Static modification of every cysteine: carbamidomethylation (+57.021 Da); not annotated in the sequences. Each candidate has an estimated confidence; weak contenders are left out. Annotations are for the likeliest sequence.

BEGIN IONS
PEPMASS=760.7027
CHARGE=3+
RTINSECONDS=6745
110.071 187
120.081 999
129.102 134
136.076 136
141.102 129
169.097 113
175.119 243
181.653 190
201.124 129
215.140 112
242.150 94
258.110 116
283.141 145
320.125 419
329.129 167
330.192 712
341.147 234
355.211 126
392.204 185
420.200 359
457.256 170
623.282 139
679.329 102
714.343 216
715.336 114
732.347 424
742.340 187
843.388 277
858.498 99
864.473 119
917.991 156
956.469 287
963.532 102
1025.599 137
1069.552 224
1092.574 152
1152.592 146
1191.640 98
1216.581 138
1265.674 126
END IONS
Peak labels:
355.21 → y3
714.34 → y6
843.39 → y7
956.47 → y8
1069.55 → y9
1216.58 → y10
320.13 → b3
623.28 → b6
129.10 → y1-H2O
201.12 → y2-NH3
1152.59 → y10-CH4SO
1265.67 → y11-CH4SO
242.15 → internal GAL
258.11 → internal GEA
110.07 → H immonium
120.08 → F immonium
Proposed sequence: DGFVFGEAGALM(ox)LIETEEHAK
Est. probability: 90%
Modifications: oxidation on M12
Molecular formula: C101H154N24O34S
Observed mass: 2279.086 Da

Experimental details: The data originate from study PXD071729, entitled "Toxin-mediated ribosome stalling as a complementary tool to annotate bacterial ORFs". Sample origin: Mycobacterium tuberculosis H37Rv. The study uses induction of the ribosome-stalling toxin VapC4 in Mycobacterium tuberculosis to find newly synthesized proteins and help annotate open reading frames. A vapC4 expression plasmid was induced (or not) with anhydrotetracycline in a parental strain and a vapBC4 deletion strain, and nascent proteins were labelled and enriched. The protease used was trypsin. The experiment used Orbitrap Eclipse as its mass spectrometer.